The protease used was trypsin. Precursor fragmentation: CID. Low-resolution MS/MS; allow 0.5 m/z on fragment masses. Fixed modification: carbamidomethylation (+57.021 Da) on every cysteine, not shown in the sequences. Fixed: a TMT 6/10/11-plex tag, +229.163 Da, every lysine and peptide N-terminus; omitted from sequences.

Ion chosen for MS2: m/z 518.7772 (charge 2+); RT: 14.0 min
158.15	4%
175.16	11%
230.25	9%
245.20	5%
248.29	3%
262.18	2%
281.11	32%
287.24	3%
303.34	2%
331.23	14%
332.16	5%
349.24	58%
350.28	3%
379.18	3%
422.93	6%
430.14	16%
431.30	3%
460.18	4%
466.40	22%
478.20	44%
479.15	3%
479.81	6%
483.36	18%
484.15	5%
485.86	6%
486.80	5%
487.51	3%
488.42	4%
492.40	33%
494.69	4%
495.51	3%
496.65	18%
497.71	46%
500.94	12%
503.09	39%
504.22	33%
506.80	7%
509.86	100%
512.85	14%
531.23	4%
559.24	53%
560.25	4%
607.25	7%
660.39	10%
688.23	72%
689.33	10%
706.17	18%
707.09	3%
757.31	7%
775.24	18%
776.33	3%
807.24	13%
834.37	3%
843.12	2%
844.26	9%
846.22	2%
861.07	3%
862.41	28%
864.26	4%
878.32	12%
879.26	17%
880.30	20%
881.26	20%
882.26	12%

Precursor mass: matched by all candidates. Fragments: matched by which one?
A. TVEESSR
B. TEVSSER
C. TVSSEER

TVEESSR (A).

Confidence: confident, 99%
Annotated peaks:
| m/z | ion |
|---|---|
| 175.16 | y1 |
| 262.18 | y2 |
| 349.24 | y3 |
| 478.20 | y4 |
| 607.25 | y5 |
| 706.17 | y6 |
| 331.23 | b1 |
| 430.14 | b2 |
| 559.24 | b3 |
| 688.23 | b4 |
| 775.24 | b5 |
| 862.41 | b6 |
| 460.18 | y4-H2O |
| 757.31 | b5-H2O |
| 844.26 | b6-H2O |
| 531.23 | a3 |
| 834.37 | a6 |
| 509.86 | precursor-H2O²⁺ |
| 350.28 | y3 isotope |
| 431.30 | b2 isotope |
| 479.15 | y4 isotope |
| 560.25 | b3 isotope |
| 689.33 | b4 isotope |
| 707.09 | y6 isotope |
| 776.33 | b5 isotope |